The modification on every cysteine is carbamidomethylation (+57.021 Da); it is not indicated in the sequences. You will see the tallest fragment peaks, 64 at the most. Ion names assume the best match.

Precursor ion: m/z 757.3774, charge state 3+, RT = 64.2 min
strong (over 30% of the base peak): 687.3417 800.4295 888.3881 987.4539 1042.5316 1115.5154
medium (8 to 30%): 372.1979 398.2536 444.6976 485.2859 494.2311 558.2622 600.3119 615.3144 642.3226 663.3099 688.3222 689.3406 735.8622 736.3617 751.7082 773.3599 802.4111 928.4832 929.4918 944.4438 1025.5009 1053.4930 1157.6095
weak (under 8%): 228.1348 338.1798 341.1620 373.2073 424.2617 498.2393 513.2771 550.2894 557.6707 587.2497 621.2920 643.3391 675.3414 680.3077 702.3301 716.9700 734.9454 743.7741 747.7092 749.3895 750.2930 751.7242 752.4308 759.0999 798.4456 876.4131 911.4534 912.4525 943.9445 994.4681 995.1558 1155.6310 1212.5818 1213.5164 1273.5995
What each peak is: 228.1348 -> int VQ, 372.1979 -> y3, 398.2536 -> b3, 444.6976 -> b7++, 485.2859 -> y4, 494.2311 -> b8++, 513.2771 -> b4, 558.2622 -> b9++, 600.3119 -> y5, 642.3226 -> b5, 663.3099 -> b11-NH3++, 687.3417 -> y6, 735.8622 -> b12++, 736.3617 -> b12++ 13C, 749.3895 -> y13++, 751.7082 -> prec-NH3+++, 773.3599 -> b6, 800.4295 -> y7, 888.3881 -> b7, 911.4534 -> y8-NH3, 928.4832 -> y8, 987.4539 -> b8, 1025.5009 -> y9-NH3, 1042.5316 -> y9, 1115.5154 -> b9, 1155.6310 -> y10
Top candidate: RLQDEMDVQLNQISDLNT(-h2o)R 85%
Modifications: dehydration on T18
Calculated monoisotopic mass: 2269.1121 Da
Error: -0.8 ppm
Bonds covered: 14 of 18
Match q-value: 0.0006
Precursor neutral mass: 2269.110 Da
Residues the ladder does not order: R1-Q3, N17-R19

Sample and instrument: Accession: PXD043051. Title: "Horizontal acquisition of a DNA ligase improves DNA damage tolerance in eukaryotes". Species of origin: Adineta vaga. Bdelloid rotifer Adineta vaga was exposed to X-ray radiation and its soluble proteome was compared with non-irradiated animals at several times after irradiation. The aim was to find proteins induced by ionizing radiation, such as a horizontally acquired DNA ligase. Sample details: material: whole animal soluble protein extract. enzyme=trypsin. Source instrument: timsTOF Pro.